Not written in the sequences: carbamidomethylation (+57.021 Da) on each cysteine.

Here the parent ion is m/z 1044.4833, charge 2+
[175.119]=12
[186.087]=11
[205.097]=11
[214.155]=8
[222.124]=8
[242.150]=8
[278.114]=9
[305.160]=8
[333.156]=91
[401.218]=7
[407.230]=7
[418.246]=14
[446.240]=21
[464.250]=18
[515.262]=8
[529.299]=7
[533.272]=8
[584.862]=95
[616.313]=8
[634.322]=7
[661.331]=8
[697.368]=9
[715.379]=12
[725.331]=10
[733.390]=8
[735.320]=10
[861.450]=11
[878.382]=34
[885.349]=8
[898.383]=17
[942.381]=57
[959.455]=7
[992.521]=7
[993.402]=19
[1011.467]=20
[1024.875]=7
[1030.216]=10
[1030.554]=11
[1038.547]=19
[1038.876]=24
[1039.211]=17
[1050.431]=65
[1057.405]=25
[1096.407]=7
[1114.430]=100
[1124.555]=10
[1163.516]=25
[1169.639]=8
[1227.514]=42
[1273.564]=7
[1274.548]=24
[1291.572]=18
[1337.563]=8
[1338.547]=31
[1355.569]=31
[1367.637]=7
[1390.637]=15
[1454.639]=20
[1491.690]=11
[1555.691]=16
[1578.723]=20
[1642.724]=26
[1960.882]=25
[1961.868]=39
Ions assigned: [(407.230, "y3"), (464.250, "y4"), (725.331, "y7"), (942.381, "y9"), (1057.405, "y10"), (1114.430, "y11"), (1227.514, "y12"), (1355.569, "y13"), (1454.639, "y14"), (1555.691, "y15"), (1642.724, "y16"), (205.097, "b2"), (333.156, "b3"), (446.240, "b4"), (533.272, "b5"), (634.322, "b6"), (733.390, "b7"), (861.450, "b8"), (661.331, "y7-CH4SO"), (878.382, "y9-CH4SO"), (1050.431, "y11-CH4SO"), (1163.516, "y12-CH4SO"), (1291.572, "y13-CH4SO"), (1338.547, "y13-NH3"), (1390.637, "y14-CH4SO"), (1491.690, "y15-CH4SO"), (1578.723, "y16-CH4SO"), (515.262, "b5-H2O"), (616.313, "b6-H2O"), (715.379, "b7-H2O"), (305.160, "a3"), (418.246, "a4"), (186.087, "int. GQ"), (214.155, "int. QI-CO"), (242.150, "int. QI")]
Match: FGQISTVQIGN(deam)GCGGM(ox)GPYK
Chance of being right: 99%
Other possibilities: none
Precursor error: +3.3 ppm; Matched intensity: 64%; Cleavages seen: 13 of 19; Order not shown by the fragments: F1-G2, G12-C13, G14-M16, P18-K20

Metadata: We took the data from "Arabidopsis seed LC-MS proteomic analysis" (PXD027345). Organism of origin: Arabidopsis thaliana. Conditions of this sample: strain: Columbia-0; material: germinating seeds; genotype: wild type; extract: total protein, chloroform/methanol precipitation, tryptic digest. Digestion enzyme: trypsin. The spectra come from Q Exactive HF, and fragmentation was by HCD.